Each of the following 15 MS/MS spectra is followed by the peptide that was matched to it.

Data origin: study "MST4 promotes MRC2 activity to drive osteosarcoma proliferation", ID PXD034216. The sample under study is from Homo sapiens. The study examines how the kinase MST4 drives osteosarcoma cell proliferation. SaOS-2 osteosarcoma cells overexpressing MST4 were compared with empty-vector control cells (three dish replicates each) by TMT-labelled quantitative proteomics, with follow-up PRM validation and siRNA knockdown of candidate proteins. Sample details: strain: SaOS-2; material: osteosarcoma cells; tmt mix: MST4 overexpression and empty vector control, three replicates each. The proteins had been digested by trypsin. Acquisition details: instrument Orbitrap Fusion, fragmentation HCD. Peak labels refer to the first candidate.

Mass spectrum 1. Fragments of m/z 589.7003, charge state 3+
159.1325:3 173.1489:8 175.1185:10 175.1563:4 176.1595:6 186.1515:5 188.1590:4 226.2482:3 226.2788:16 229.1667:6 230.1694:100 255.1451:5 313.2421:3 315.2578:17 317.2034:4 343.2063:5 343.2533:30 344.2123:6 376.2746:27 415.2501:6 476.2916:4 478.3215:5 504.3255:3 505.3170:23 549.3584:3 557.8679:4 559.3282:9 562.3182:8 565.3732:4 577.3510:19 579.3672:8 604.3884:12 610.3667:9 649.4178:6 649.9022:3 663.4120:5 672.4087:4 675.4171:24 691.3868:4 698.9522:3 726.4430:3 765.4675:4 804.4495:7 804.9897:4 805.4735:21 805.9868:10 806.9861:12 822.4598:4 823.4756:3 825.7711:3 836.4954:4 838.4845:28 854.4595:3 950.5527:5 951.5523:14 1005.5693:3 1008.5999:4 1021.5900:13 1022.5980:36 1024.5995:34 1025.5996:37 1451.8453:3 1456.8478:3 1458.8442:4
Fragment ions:
y1 +R	175.12
y3 +AP	343.21
y6 +PAV	610.37
b1 +[TMT6plex]-S	317.20
b3 +LE	559.33
b4 +I	672.41
b6++ +QK[TMT6plex]	579.37
b8++ +PA	663.41
y2-NH3	255.15
tag ion	230.17
Candidate sequences:
* [TMT6plex]-SLEIQK[TMT6plex]PAVAPR (confidence 90%)
Modified residues: a TMT 6/10/11-plex tag on the N-terminus and a TMT 6/10/11-plex tag on K6
Backbone bonds with an ion: 7 of 11

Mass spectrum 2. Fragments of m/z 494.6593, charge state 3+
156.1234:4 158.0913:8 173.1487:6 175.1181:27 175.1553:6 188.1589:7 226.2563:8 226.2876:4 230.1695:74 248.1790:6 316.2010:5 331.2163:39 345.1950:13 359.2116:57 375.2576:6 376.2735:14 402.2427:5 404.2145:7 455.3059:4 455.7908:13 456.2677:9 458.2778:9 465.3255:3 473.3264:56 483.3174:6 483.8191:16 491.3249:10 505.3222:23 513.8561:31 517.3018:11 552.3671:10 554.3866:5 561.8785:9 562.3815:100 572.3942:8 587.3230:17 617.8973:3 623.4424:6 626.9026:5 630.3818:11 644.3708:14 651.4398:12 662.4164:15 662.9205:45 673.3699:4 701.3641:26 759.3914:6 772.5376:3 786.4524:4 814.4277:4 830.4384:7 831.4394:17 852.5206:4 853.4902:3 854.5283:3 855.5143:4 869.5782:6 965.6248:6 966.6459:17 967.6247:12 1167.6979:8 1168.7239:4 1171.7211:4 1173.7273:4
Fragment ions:
y1 +K[TMT6plex]	376.27
y2 +P	473.33
y3 +V	572.39
y4++ +K[TMT6plex]	465.33
y5++ +P	513.86
y6++ +P	562.38
y6+++	375.26
b1 +[TMT6plex]-E	359.21
b2 +P	456.27
b4++ +PK[TMT6plex]	455.79
b5++ +V	505.32
y3-H2O	554.39
a1	331.22
PPK[TMT6plex] internal	552.37
PPK[TMT6plex]V internal	651.44
tag ion	230.17
Candidate sequences:
* [TMT6plex]-EPPK[TMT6plex]VPK[TMT6plex] (confidence 99%)
Modified residues: a TMT 6/10/11-plex tag on the N-terminus, a TMT 6/10/11-plex tag on K4 and a TMT 6/10/11-plex tag on K7
Backbone bonds with an ion: 6 of 6

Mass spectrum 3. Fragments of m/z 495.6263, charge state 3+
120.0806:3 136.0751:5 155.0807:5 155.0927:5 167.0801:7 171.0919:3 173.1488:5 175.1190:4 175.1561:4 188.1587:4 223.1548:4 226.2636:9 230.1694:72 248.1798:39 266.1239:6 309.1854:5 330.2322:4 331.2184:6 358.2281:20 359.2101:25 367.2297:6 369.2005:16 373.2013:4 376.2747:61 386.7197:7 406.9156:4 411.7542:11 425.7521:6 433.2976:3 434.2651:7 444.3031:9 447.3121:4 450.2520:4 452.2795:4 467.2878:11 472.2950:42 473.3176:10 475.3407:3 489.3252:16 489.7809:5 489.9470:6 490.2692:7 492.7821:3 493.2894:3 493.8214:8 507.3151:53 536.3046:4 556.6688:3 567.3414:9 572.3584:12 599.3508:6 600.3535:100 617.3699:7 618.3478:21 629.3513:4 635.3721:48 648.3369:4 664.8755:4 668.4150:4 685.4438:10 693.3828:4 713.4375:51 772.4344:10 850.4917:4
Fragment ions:
y1 +K[TMT6plex]	376.27
y2 +M	507.32
y3 +Q	635.37
y4 +H	772.43
y4++	386.72
b1 +[TMT6plex]-E	359.21
b2 +I	472.30
b3 +Q	600.35
b4 +L	713.44
b5 +H	850.49
b5++	425.75
b6++ +Q	489.78
y3-NH3	618.35
a1	331.22
a2	444.30
a3	572.36
a4	685.44
parent-NH3+++	489.95
HQ internal	266.12
tag ion	230.17
Candidate sequences:
* [TMT6plex]-EIQLHQMK[TMT6plex] (confidence 99%)
Modified residues: a TMT 6/10/11-plex tag on the N-terminus and a TMT 6/10/11-plex tag on K8
Backbone bonds with an ion: 7 of 7

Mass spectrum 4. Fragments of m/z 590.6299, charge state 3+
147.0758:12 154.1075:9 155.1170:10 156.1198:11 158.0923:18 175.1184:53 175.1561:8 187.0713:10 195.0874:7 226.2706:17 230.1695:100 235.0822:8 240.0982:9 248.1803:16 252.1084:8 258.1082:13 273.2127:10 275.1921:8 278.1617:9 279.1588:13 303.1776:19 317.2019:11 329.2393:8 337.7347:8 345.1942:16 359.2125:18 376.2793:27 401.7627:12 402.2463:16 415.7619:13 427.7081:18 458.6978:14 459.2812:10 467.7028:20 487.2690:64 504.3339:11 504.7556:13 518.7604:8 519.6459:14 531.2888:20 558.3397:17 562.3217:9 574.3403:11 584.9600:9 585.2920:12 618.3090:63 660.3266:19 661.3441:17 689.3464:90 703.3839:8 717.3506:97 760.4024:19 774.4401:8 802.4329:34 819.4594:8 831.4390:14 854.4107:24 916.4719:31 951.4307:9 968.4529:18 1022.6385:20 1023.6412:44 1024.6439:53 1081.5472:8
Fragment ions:
y1 +R	175.12
y3 +QV	402.25
y4 +E	531.29
y5 +E	660.33
y6 +G	717.35
y7 +H	854.41
y7++	427.71
y8 +N	968.45
y9 +L	1081.55
b1 +[TMT6plex]-E	359.21
b2 +Q	487.27
b3 +M	618.31
b4 +A	689.35
b5 +L	802.43
b6 +N	916.47
y1-NH3	158.09
y8-NH3	951.43
b7-NH3++	518.76
a2	459.28
a5	774.44
parent-NH3+++	584.96
GE internal	187.07
HG internal	195.09
EQ-H2O internal	240.10
NH internal	252.11
EQ internal	258.11
tag ion	230.17
parent-NH3+++ isotope	585.29
Candidate sequences:
* [TMT6plex]-EQMALNHGEEQVR (confidence 99%)
Modified residues: a TMT 6/10/11-plex tag on the N-terminus
Backbone bonds with an ion: 11 of 12

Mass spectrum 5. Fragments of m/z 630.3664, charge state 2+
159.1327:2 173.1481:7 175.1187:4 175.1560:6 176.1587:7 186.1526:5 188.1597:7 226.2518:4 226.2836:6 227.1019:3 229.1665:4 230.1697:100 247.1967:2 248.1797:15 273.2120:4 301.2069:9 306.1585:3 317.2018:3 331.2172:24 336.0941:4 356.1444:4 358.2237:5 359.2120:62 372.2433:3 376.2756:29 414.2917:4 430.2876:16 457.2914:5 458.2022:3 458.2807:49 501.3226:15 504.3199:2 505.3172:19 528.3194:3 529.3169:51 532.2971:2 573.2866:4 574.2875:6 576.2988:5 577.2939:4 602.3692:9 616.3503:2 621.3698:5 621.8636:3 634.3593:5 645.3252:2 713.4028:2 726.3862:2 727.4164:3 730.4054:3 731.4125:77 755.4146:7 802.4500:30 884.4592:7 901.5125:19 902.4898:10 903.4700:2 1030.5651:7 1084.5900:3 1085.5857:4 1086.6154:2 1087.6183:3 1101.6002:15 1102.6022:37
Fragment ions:
y1 +K[TMT6plex]	376.28
y2 +E	505.32
y3 +E	634.36
y4 +P	731.41
y5 +A	802.45
y6 +V	901.51
b1 +[TMT6plex]-E	359.21
b2 +V	458.28
b3 +A	529.32
b5 +PE	755.41
b6 +E	884.46
y3-H2O	616.35
y4-H2O	713.40
a1	331.22
a2	430.29
a3	501.32
a5	727.42
PE internal	227.10
PEE internal	356.14
tag ion	230.17
Candidate sequences:
* [TMT6plex]-EVAPEEK[TMT6plex] (confidence 99%)
Modified residues: a TMT 6/10/11-plex tag on the N-terminus and a TMT 6/10/11-plex tag on K7
Backbone bonds with an ion: 6 of 6

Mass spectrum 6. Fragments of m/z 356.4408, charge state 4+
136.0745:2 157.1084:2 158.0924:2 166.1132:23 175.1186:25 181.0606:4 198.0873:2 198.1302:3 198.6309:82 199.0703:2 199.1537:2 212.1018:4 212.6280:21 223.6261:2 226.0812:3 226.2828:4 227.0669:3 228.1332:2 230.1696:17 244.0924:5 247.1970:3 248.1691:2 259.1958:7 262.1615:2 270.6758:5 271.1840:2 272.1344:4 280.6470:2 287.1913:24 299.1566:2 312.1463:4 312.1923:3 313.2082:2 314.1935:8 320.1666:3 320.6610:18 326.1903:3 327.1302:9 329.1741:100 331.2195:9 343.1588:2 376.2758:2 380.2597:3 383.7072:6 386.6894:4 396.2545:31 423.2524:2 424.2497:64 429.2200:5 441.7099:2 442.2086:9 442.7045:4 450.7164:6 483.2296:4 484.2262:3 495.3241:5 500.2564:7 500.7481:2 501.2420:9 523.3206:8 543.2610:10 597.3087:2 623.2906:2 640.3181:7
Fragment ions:
y1 +R	175.12
y2 +R	331.22
y2++	166.11
y3++ +D	223.63
y4++ +N	280.65
y5++ +P	329.17
y6++ +D	386.69
y7++ +Q	450.72
y8++ +V	500.26
b1 +[TMT6plex]-G	287.19
b2 +H	424.25
b2++	212.63
b3 +V	523.32
b3++	262.16
b4++ +Q	326.19
b5++ +D	383.71
y1-H2O	157.11
y1-NH3	158.09
y2-H2O	313.21
y2-NH3	314.19
y3-NH3	429.22
y4-NH3	543.26
y4-NH3++	272.13
y5-NH3	640.32
y5-H2O++	320.17
y5-NH3++	320.66
y7-H2O++	441.71
y7-NH3++	442.21
a1	259.20
a2	396.25
a3	495.32
PN internal	212.10
VQ internal	228.13
QD internal	244.09
DPN internal	327.13
VQD internal	343.16
PNDR internal	483.23
tag ion	230.17
Candidate sequences:
* [TMT6plex]-GHVQDPNDRR (confidence 99%)
Modified residues: a TMT 6/10/11-plex tag on the N-terminus
Backbone bonds with an ion: 9 of 9

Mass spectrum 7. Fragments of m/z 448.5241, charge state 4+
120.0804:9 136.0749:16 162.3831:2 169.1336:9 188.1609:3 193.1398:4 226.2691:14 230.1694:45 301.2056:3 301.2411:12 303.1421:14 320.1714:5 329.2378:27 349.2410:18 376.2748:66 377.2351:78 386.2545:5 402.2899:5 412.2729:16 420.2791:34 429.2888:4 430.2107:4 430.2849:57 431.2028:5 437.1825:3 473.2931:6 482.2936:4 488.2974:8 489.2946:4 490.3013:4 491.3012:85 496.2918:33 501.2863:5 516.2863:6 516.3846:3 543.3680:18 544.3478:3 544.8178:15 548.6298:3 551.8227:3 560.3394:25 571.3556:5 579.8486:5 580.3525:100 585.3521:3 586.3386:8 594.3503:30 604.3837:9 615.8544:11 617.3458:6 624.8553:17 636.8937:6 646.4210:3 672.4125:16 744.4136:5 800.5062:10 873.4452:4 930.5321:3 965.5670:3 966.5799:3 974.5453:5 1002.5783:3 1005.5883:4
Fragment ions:
y1 +K[TMT6plex]	376.27
y2 +D	491.30
y3 +I	604.38
y5 +PV	800.51
y7++ +YR	560.34
y8++ +E	624.86
b1 +[TMT6plex]-V	329.24
b2 +T	430.28
b3 +L	543.37
b4 +E	672.41
b6++ +YR	496.29
b7++ +P	544.82
b8++ +V	594.35
y2-H2O	473.29
y7-NH3++	551.82
y8-H2O++	615.85
b2-H2O	412.27
b6-NH3	974.55
b8-H2O++	585.35
a1	301.24
a2	402.29
YR internal	320.17
imm(Y)	136.07
tag ion	230.17
Candidate sequences:
* [TMT6plex]-VTLEYRPVIDK[TMT6plex] (confidence 99%)
Modified residues: a TMT 6/10/11-plex tag on the N-terminus and a TMT 6/10/11-plex tag on K11
Backbone bonds with an ion: 9 of 10

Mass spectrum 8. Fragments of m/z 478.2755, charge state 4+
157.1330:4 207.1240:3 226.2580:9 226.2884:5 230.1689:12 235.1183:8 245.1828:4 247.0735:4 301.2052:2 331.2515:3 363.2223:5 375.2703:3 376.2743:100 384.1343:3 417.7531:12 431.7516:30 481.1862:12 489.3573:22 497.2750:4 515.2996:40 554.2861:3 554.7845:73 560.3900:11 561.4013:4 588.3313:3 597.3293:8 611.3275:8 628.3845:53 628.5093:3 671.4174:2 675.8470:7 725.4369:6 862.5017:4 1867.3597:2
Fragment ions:
y1 +K[TMT6plex]	376.27
y2 +L	489.36
y2++	245.18
y3 +A	560.39
b1 +[TMT6plex]-A	301.21
b3 +VD	515.30
b4 +I	628.38
b5 +P	725.44
b6 +H	862.50
b6++	431.75
b7++ +M	497.28
b8++ +D	554.78
b9++ +I	611.33
b10++ +E	675.85
PH-CO internal	207.12
PH internal	235.12
MD internal	247.07
HMD internal	384.13
PHMD internal	481.19
tag ion	230.17
Candidate sequences:
* [TMT6plex]-AVDIPHMDIEALK[TMT6plex] (confidence 99%)
Modified residues: a TMT 6/10/11-plex tag on the N-terminus and a TMT 6/10/11-plex tag on K13
Backbone bonds with an ion: 11 of 12

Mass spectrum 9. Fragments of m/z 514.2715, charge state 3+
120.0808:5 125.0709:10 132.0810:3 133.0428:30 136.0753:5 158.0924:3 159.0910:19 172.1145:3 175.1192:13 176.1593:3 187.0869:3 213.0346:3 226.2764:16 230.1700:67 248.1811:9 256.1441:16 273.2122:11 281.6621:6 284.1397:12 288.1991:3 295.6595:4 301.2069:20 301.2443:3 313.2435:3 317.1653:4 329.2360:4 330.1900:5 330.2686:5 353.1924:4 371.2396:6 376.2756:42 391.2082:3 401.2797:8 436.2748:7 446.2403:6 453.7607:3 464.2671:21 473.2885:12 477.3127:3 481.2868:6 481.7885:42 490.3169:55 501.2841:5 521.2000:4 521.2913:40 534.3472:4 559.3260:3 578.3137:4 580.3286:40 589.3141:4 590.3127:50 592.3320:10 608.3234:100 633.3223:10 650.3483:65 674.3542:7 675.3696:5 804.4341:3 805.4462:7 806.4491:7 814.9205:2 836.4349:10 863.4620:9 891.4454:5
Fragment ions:
y1 +K[TMT6plex]	376.28
y2 +N	490.32
y3 +C[Carbamidomethyl]	650.35
y4 +W	836.43
b1 +[TMT6plex]-A	301.21
b2 +Y	464.27
b3 +G	521.29
b4 +S	608.32
y2-NH3	473.29
y3-NH3	633.32
y3-NH3++	317.17
b4-H2O	590.31
a1	273.21
a2	436.27
a4	580.33
PW-CO internal	256.14
PW internal	284.14
imm(C(cam))	133.04
imm(Y)	136.08
imm(W)	159.09
tag ion	230.17
Candidate sequences:
* [TMT6plex]-AYGSPWC[Carbamidomethyl]NK[TMT6plex] (confidence 99%)
Modified residues: a TMT 6/10/11-plex tag on the N-terminus, carbamidomethylation on C7 and a TMT 6/10/11-plex tag on K9
Backbone bonds with an ion: 8 of 8

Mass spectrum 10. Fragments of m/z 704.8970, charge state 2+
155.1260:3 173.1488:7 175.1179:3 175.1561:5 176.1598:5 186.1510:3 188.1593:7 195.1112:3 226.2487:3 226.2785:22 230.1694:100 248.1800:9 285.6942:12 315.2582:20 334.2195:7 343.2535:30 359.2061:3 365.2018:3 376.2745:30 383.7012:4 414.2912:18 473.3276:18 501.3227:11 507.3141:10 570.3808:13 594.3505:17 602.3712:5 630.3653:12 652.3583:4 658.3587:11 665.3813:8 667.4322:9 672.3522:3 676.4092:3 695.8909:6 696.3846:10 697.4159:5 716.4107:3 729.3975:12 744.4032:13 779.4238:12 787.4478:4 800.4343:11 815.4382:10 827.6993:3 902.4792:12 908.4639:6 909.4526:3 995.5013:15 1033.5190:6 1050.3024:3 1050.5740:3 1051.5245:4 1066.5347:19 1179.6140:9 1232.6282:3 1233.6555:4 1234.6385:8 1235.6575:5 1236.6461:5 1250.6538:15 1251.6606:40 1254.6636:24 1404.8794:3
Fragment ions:
y1 +K[TMT6plex]	376.27
y2 +M	507.31
y3 +S	594.35
y4 +A	665.38
y5 +N	779.42
y6 +E	908.46
y7 +S	995.50
y8 +A	1066.53
b1 +[TMT6plex]-L	343.25
b2 +A	414.29
b3 +S	501.32
b4 +E	630.37
b5 +N	744.40
b6 +A	815.44
b7 +S	902.48
b8 +M	1033.52
a1	315.26
a3	473.33
a4	602.37
a5	716.41
a6	787.45
parent-H2O++	695.89
parent-NH3++	696.38
tag ion	230.17
Candidate sequences:
* [TMT6plex]-LASENASMK[TMT6plex] (confidence 99%)
Modified residues: a TMT 6/10/11-plex tag on the N-terminus and a TMT 6/10/11-plex tag on K9
Backbone bonds with an ion: 8 of 8

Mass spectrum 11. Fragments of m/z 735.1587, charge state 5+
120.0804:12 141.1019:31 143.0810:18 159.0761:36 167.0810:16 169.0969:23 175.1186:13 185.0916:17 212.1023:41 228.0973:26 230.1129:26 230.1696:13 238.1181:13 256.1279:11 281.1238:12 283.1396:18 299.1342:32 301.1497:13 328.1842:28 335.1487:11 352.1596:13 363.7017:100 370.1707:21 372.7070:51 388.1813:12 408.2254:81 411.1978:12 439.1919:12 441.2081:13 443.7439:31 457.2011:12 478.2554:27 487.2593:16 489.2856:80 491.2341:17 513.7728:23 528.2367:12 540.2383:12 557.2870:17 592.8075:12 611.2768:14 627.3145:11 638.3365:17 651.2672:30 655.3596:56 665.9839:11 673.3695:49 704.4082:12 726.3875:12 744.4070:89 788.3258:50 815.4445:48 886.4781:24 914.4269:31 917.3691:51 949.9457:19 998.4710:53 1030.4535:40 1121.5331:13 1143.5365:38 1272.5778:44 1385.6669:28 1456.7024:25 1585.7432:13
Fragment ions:
y1 +R	175.12
y2 +C[Carbamidomethyl]	335.15
y4 +GV	491.23
y5 +C[Carbamidomethyl]	651.27
y6 +H	788.33
y7 +E	917.37
y8 +L	1030.45
y9 +L	1143.54
y10 +E	1272.58
y11 +L	1385.67
y12 +A	1456.70
y13 +E	1585.74
y17++	914.43
y18++ +A	949.95
y19++ +P	998.47
y19+++	665.98
b3 +[TMT6plex]-STA	489.29
b5 +PS	673.37
b6 +A	744.41
b7 +A	815.44
b8 +A	886.48
b5-H2O	655.36
AP-CO internal	141.10
AA internal	143.08
SA internal	159.08
PS-H2O internal	167.08
AP internal	169.10
PS internal	185.09
SAA-H2O internal	212.10
SAA internal	230.11
APS-H2O internal	238.12
APS internal	256.13
PAGG internal	283.14
SAAA internal	301.15
PAGGGA internal	411.20
tag ion	230.17
Candidate sequences:
* [TMT6plex]-STAPSAAASASASAAASSPAGGGAEALELLEHC[Carbamidomethyl]GVC[Carbamidomethyl]R (confidence 99%)
Modified residues: a TMT 6/10/11-plex tag on the N-terminus, carbamidomethylation on C33 and carbamidomethylation on C36
Backbone bonds with an ion: 20 of 36

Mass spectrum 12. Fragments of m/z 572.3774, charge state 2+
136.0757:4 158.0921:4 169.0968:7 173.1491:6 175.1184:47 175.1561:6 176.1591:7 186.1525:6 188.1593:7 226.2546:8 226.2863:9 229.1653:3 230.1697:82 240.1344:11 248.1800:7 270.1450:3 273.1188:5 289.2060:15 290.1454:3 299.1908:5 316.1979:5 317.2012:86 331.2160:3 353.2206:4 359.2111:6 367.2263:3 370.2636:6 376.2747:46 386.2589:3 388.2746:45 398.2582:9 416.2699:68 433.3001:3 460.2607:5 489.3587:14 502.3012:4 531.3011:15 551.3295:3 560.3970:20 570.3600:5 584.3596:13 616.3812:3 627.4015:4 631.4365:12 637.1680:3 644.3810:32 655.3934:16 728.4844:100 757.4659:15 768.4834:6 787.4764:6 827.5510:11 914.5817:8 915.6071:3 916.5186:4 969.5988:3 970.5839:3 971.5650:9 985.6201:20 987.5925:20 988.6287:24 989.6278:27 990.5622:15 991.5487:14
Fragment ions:
y1 +K[TMT6plex]	376.27
y2 +L	489.36
y3 +A	560.40
y4 +A	631.44
y5 +P	728.48
y6 +V	827.55
b1 +[TMT6plex]-S	317.20
b2 +V	416.27
b4 +PA	584.36
b5 +A	655.39
b6 +L	768.48
b2-H2O	398.26
a1	289.21
a2	388.27
a5	627.40
PA internal	169.10
PAA internal	240.13
PAAL internal	353.22
tag ion	230.17
Candidate sequences:
* [TMT6plex]-SVPAALK[TMT6plex] (confidence 99%)
Modified residues: a TMT 6/10/11-plex tag on the N-terminus and a TMT 6/10/11-plex tag on K7
Backbone bonds with an ion: 6 of 6

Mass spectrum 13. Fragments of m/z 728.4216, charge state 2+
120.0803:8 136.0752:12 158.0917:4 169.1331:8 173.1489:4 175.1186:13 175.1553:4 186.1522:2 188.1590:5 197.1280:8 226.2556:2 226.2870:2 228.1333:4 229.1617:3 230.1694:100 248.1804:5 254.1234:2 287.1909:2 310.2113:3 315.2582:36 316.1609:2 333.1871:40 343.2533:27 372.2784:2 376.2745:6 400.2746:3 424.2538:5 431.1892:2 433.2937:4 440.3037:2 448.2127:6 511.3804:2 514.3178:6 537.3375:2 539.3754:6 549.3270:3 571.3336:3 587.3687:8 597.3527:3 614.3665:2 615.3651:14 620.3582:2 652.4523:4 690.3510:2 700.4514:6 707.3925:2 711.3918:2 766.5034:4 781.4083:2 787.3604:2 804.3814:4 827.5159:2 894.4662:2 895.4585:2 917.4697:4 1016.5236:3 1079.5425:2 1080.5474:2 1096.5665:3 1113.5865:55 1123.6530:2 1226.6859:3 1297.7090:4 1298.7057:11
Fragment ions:
y1 +R	175.12
y3 +GT	333.19
y4 +D	448.21
y6 +LE	690.35
y7 +N	804.38
y8 +I	917.47
y9 +V	1016.52
y10 +P	1113.59
b1 +[TMT6plex]-I	343.25
b2 +P	440.30
b3 +V	539.38
b4 +I	652.45
b5 +N	766.50
b8 +LED	1123.65
y1-NH3	158.09
y3-NH3	316.16
y4-NH3	431.19
y7-NH3	787.36
y10-NH3	1096.57
a1	315.26
a3	511.38
PV-CO internal	169.13
PV internal	197.13
IN internal	228.13
PVI internal	310.21
PVIN internal	424.25
PVINL internal	537.34
tag ion	230.17
Candidate sequences:
* [TMT6plex]-IPVINLEDGTR (confidence 99%)
Modified residues: a TMT 6/10/11-plex tag on the N-terminus
Backbone bonds with an ion: 8 of 10

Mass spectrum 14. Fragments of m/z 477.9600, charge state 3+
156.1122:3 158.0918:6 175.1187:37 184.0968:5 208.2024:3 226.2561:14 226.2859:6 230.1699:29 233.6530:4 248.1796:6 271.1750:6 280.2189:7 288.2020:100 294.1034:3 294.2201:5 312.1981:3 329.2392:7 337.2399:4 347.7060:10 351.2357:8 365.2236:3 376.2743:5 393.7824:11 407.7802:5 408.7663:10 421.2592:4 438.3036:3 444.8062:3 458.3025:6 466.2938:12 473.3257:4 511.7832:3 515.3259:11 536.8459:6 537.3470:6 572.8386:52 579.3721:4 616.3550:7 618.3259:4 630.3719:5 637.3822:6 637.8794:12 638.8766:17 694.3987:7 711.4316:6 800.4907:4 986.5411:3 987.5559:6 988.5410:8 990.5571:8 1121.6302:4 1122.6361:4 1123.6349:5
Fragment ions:
y1 +R	175.12
y2 +I	288.20
b1++ +[TMT6plex]-K[TMT6plex]	294.22
b2++ +N	351.24
b3++ +I	407.78
b4++ +T	458.30
b5++ +N	515.33
b6++ +D	572.84
y1-NH3	158.09
y2-NH3	271.18
tag ion	230.17
Candidate sequences:
* [TMT6plex]-K[TMT6plex]NITNDIR (confidence 99%)
Modified residues: a TMT 6/10/11-plex tag on the N-terminus and a TMT 6/10/11-plex tag on K1
Backbone bonds with an ion: 7 of 7

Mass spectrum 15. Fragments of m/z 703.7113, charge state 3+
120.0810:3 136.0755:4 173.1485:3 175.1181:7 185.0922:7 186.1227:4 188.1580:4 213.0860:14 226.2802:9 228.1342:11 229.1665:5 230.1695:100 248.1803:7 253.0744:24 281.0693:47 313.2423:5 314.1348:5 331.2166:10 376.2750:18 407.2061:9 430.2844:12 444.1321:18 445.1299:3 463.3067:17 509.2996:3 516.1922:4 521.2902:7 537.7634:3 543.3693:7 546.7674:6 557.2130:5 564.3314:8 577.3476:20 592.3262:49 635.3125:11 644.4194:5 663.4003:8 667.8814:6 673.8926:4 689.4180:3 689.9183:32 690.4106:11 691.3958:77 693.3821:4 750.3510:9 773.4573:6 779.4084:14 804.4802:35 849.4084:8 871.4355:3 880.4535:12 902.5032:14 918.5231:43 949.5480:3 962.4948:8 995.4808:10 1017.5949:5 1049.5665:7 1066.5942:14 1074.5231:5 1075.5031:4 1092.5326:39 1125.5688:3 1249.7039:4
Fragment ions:
y1 +K[TMT6plex]	376.28
y2 +S	463.31
y3 +N	577.35
y5 +SD	779.41
y6 +T	880.45
y7 +D	995.48
y8 +P	1092.53
y8++	546.77
b3 +[TMT6plex]-FSG	521.29
b4 +A	592.33
b5 +V	691.40
b6 +L	804.48
b7 +N	918.52
b8 +V	1017.59
y8-H2O	1074.52
y8-NH3	1075.50
y8-H2O++	537.76
a4	564.33
a5	663.40
PD-CO internal	185.09
PD internal	213.09
LN internal	228.13
PDT internal	314.13
PDTSD internal	516.19
imm(F)	120.08
tag ion	230.17
Candidate sequences:
* [TMT6plex]-FSGAVLNVPDTSDNSK[TMT6plex] (confidence 99%)
Modified residues: a TMT 6/10/11-plex tag on the N-terminus and a TMT 6/10/11-plex tag on K16
Backbone bonds with an ion: 12 of 15